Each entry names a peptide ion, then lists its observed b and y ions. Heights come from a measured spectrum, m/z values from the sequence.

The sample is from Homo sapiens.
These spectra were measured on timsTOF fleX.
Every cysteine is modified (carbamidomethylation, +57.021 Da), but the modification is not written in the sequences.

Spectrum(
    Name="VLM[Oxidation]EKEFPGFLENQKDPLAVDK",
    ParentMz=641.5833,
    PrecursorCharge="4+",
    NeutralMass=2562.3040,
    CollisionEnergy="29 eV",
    peaks={
    360.1952: (46, "b3+"),
    447.2255: (52, "b7++"),
    489.2378: (63, "b4+"),
    628.8277: (79, "y11++"),
    642.3821: (53, "y6+"),
    746.3753: (90, "b6+"),
    757.4091: (30, "y7+"),
    787.4147: (63, "y14++"),
    835.9410: (71, "y15++"),
    885.5040: (48, "y8+"),
    893.4437: (43, "b7+"),
    961.4719: (100, "b16++"),
    973.9965: (80, "y17++"),
    1066.5403: (53, "b18++"),
    1102.0588: (53, "b19++"),
    1102.5653: (60, "y19++")
}
)

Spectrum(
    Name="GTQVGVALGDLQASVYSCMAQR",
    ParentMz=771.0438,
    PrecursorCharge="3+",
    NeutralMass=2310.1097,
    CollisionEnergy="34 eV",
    peaks={
    303.1775: (90, "y2+"),
    374.2146: (74, "y3+"),
    443.2249: (71, "b5+"),
    542.2933: (49, "b6+"),
    665.2858: (60, "y5+"),
    726.4145: (26, "b8+"),
    752.3178: (24, "y6+"),
    915.3812: (53, "y7+"),
    1014.4495: (100, "y8+"),
    1101.4816: (32, "y9+"),
    1172.5187: (12, "y10+")
}
)

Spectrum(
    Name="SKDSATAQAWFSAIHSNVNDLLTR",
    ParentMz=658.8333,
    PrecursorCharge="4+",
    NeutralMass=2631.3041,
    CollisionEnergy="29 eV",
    peaks={
    331.1612: (32, "b3+"),
    395.1905: (28, "b8++"),
    418.1932: (4, "b4+"),
    430.7090: (24, "b9++"),
    489.2303: (31, "b5+"),
    502.3347: (25, "y4+"),
    523.7487: (33, "b10++"),
    584.8071: (27, "y10++"),
    590.2780: (26, "b6+"),
    617.3617: (38, "y5+"),
    661.3151: (20, "b7+"),
    720.3837: (100, "y13++"),
    731.4046: (16, "y6+"),
    789.3737: (22, "b8+"),
    793.9179: (29, "y14++"),
    860.4108: (23, "b9+"),
    886.9576: (53, "y15++"),
    901.9265: (37, "b17++"),
    922.4761: (39, "y16++"),
    944.5160: (34, "y8+"),
    1031.5480: (5, "y9+"),
    1046.4901: (7, "b10+"),
    1168.6069: (4, "y10+"),
    1281.6909: (14, "y11+"),
    1439.7601: (17, "y13+")
}
)

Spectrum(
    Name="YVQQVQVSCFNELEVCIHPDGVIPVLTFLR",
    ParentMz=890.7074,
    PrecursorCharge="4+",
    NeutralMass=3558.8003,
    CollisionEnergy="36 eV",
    peaks={
    519.2562: (22, "b4+"),
    536.3191: (67, "y4+"),
    618.3246: (17, "b5+"),
    649.4032: (94, "y5+"),
    746.3832: (72, "b6+"),
    748.4716: (59, "y6+"),
    788.9641: (98, "y14++"),
    845.4516: (81, "b7+"),
    845.5244: (100, "y7+"),
    918.5137: (37, "y16++"),
    983.0350: (70, "y17++"),
    1039.5770: (89, "y18++"),
    1161.1198: (72, "y20++"),
    1234.6539: (70, "y21++")
}
)

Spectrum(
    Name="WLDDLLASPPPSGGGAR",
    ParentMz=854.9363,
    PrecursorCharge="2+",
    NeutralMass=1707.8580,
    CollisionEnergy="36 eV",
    peaks={
    415.1976: (100, "b3+"),
    530.2245: (20, "b4+"),
    601.3052: (38, "y7+"),
    643.3086: (40, "b5+"),
    698.3580: (85, "y8+"),
    756.3926: (19, "b6+"),
    795.4108: (68, "y9+"),
    827.4298: (37, "b7+"),
    882.4428: (55, "y10+"),
    914.4618: (41, "b8+"),
    953.4799: (77, "y11+"),
    1066.5640: (27, "y12+"),
    1179.6481: (29, "y13+"),
    1294.6750: (19, "y14+")
}
)

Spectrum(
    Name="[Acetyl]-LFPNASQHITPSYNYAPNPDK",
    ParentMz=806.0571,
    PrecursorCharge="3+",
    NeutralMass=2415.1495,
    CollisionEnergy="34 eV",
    peaks={
    400.2231: (30, "b3+"),
    806.8914: (34, "b14++"),
    916.4341: (21, "y16++"),
    972.4680: (38, "b17++"),
    1008.9741: (100, "y18++"),
    1029.4894: (25, "b18++"),
    1057.5005: (31, "y19++"),
    1078.0157: (11, "b19++"),
    1168.5270: (14, "y10+")
}
)

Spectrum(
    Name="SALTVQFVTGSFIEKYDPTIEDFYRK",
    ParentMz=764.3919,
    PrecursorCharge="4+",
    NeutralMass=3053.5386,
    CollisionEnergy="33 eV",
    peaks={
    373.2082: (75, "b4+"),
    429.2112: (86, "y6++"),
    466.2773: (25, "y3+"),
    472.2766: (32, "b5+"),
    485.7533: (100, "y7++"),
    584.8035: (86, "y9++"),
    600.3351: (45, "b6+"),
    728.3726: (53, "y5+"),
    747.4036: (63, "b7+"),
    852.4174: (72, "y13++"),
    857.4152: (10, "y6+"),
    1004.5411: (38, "b10+"),
    1026.0096: (74, "y16++"),
    1105.0442: (28, "y18++"),
    1154.5785: (53, "y19++"),
    1228.1127: (71, "y20++"),
    1446.6899: (19, "y11+")
}
)

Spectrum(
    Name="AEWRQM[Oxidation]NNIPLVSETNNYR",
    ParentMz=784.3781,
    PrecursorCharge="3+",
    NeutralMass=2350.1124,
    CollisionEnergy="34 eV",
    peaks={
    685.3377: (94, "b11++"),
    767.3864: (100, "y13++"),
    818.3614: (83, "b6+"),
    883.3904: (79, "y7+"),
    950.4545: (38, "b16++"),
    982.4589: (82, "y8+"),
    1007.4760: (39, "b17++"),
    1305.6797: (33, "y11+")
}
)

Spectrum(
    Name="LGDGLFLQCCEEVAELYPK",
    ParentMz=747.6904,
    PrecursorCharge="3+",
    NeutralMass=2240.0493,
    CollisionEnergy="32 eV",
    peaks={
    407.2289: (89, "y3+"),
    456.2453: (52, "b5+"),
    603.3137: (54, "b6+"),
    619.2921: (76, "y10++"),
    649.3555: (57, "y5+"),
    699.3074: (100, "y11++"),
    716.3978: (26, "b7+"),
    720.3926: (69, "y6+"),
    819.4611: (54, "y7+"),
    819.8787: (87, "y13++"),
    844.4564: (48, "b8+"),
    948.5037: (42, "y8+"),
    1004.4870: (26, "b9+"),
    1077.5463: (11, "y9+"),
    1164.5176: (63, "b10+"),
    1293.5602: (21, "b11+"),
    1422.6028: (29, "b12+")
}
)

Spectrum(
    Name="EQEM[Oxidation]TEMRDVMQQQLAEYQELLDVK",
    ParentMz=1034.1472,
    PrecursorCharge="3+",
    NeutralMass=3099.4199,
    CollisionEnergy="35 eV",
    peaks={
    361.2082: (100, "y3+"),
    474.2922: (64, "y4+"),
    698.7807: (86, "b11++"),
    716.4189: (11, "y6+"),
    762.8100: (54, "b12++"),
    764.2767: (51, "b6+"),
    788.9145: (75, "y13++"),
    826.8393: (58, "b13++"),
    852.9438: (89, "y14++"),
    890.8686: (87, "b14++"),
    947.4106: (28, "b15++"),
    982.9292: (25, "b16++"),
    1007.5408: (52, "y8+"),
    1047.4504: (24, "b17++"),
    1103.5623: (68, "y18++"),
    1128.9822: (67, "b18++"),
    1136.5834: (35, "y9+"),
    1207.6205: (46, "y10+"),
    1265.5137: (44, "b10+"),
    1284.1277: (95, "y21++"),
    1314.0747: (80, "b21++"),
    1370.6168: (66, "b22++"),
    1396.5542: (62, "b11+"),
    1448.7632: (13, "y12+")
}
)

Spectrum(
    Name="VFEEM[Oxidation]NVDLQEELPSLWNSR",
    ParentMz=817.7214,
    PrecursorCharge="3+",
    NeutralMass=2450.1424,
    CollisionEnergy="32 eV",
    peaks={
    430.2247: (100, "y7++"),
    762.3893: (58, "y6+"),
    859.4421: (74, "y7+"),
    865.3760: (14, "b7+"),
    980.4030: (56, "b8+"),
    1101.5687: (16, "y9+"),
    1230.6113: (38, "y10+"),
    1479.6309: (56, "b12+"),
    1592.7148: (23, "b13+")
}
)

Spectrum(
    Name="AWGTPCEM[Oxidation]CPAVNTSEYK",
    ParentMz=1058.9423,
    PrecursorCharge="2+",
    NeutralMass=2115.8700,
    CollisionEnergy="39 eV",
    peaks={
    526.2507: (98, "y4+"),
    741.3414: (41, "y6+"),
    840.4098: (63, "y7+"),
    1008.4996: (18, "y9+"),
    1444.6083: (100, "y12+")
}
)

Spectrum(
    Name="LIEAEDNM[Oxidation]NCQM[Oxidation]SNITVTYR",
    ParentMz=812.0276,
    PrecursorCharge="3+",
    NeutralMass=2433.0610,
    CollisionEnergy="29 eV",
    peaks={
    356.2180: (43, "b3+"),
    427.2551: (40, "b4+"),
    439.2299: (73, "y3+"),
    538.2984: (13, "y4+"),
    550.7739: (86, "y9++"),
    556.2977: (36, "b5+"),
    639.3461: (95, "y5+"),
    671.3246: (52, "b6+"),
    751.8400: (45, "y12++"),
    752.4301: (72, "y6+"),
    785.3676: (20, "b7+"),
    866.4730: (49, "y7+"),
    882.3791: (54, "y14++"),
    932.4030: (45, "b8+"),
    939.8926: (100, "y15++"),
    953.5051: (32, "y8+"),
    1004.4139: (79, "y16++"),
    1039.9325: (44, "y17++"),
    1046.4459: (8, "b9+"),
    1100.5405: (35, "y9+"),
    1104.4537: (69, "y18++"),
    1206.4766: (38, "b10+"),
    1228.5990: (56, "y10+"),
    1334.5352: (35, "b11+")
}
)